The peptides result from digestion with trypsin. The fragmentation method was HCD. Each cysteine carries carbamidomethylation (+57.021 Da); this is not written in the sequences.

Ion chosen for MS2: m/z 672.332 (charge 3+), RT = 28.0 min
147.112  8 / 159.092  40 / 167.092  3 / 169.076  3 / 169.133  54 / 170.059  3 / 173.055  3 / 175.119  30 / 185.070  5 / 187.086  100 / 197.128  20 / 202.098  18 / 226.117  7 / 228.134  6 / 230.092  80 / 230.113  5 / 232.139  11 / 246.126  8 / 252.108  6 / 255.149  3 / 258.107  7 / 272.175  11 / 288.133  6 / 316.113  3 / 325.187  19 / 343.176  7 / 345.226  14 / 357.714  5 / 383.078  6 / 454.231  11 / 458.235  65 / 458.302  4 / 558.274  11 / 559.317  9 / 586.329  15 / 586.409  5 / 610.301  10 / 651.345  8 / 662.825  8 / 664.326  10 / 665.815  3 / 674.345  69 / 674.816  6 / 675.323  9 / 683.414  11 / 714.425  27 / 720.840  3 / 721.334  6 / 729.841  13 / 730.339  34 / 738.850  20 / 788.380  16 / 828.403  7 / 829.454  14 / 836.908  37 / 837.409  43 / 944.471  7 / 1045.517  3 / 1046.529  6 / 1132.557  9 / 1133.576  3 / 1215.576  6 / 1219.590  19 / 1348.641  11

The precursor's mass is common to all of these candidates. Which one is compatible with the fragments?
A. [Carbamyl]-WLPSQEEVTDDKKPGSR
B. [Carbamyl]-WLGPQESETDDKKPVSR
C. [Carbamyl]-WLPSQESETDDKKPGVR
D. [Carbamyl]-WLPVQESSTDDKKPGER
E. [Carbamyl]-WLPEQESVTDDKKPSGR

Best fit: D

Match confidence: secure
Annotation: 159.09 -> immonium W | 169.13 -> PV-CO internal | 175.12 -> y1+ | 197.13 -> PV internal | 202.10 -> a1+ | 228.13 -> VQ internal | 230.09 -> b1+ | 230.11 -> QE-CO internal | 258.11 -> QE internal | 325.19 -> PVQ internal | 343.18 -> b2+ | 357.71 -> y6++ | 454.23 -> PVQE internal | 458.24 -> y4+ | 558.27 -> y10-NH3++ | 586.33 -> y5+ | 610.30 -> y11++ | 665.82 -> y12-H2O++ | 674.82 -> y12++ | 675.32 -> y12++ 13C | 714.43 -> y6+ | 729.84 -> y13-H2O++ | 730.34 -> y13-NH3++ | 738.85 -> y13++ | 788.38 -> y14++ | 828.40 -> y15-NH3++ | 829.45 -> y7+ | 836.91 -> y15++ | 837.41 -> y15++ 13C | 944.47 -> y8+ | 1045.52 -> y9+ | 1132.56 -> y10+ | 1219.59 -> y11+ | 1348.64 -> y12+